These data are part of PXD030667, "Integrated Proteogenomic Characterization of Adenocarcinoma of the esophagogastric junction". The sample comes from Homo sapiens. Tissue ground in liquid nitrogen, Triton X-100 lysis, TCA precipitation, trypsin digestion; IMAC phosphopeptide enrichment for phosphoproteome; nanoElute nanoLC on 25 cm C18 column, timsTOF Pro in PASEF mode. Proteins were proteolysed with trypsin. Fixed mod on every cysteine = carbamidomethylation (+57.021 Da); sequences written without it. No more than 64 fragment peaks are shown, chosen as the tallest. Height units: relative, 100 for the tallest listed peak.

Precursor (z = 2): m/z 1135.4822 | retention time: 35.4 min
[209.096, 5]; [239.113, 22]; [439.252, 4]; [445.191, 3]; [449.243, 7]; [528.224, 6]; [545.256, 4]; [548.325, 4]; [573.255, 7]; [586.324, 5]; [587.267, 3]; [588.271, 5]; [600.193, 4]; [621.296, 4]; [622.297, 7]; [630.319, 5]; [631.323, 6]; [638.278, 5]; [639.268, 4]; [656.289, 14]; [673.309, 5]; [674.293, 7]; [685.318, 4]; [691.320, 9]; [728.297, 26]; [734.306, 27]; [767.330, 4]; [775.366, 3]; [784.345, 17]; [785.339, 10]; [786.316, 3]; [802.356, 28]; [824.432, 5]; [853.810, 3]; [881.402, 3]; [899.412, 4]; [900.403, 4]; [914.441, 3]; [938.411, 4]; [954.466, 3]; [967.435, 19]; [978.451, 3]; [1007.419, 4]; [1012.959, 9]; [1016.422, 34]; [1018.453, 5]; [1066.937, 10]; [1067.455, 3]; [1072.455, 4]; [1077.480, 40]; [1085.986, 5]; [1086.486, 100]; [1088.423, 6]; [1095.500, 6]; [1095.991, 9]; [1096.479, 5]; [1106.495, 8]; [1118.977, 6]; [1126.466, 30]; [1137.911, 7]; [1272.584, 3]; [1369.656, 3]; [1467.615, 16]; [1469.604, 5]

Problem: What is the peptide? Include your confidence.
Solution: HTPLVEFEEEESDKRES[Phospho]E (confidence 0.95)

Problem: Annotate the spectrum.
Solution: 600.193 (y4+) | 728.297 (y5+) | 1016.422 (y16++) | 1066.937 (y17++) | 239.113 (b2+) | 449.243 (b4+) | 548.325 (b5+) | 824.432 (b7+) | 978.451 (b16++) | 630.319 (y5-H3PO4+) | 967.435 (y16-H3PO4++) | 1007.419 (y16-H2O++) | 1012.959 (b17-H3PO4++) | 1086.486 (precursor-H3PO4++) | 1126.466 (precursor-H2O++) | 439.252 (int PLVE) | 586.324 (int PLVEF)
Probable second peptide in the scan: VSEEQTQPPS[Phospho]PAGAGMSTAMGR, charge 2, m/z 1134.98; its peaks: 445.191 (b4+) | 622.297 (y6+) | 674.293 (b6+) | 802.356 (b7+) | 899.412 (b8+) | 938.411 (y10+) | 1467.615 (y15+)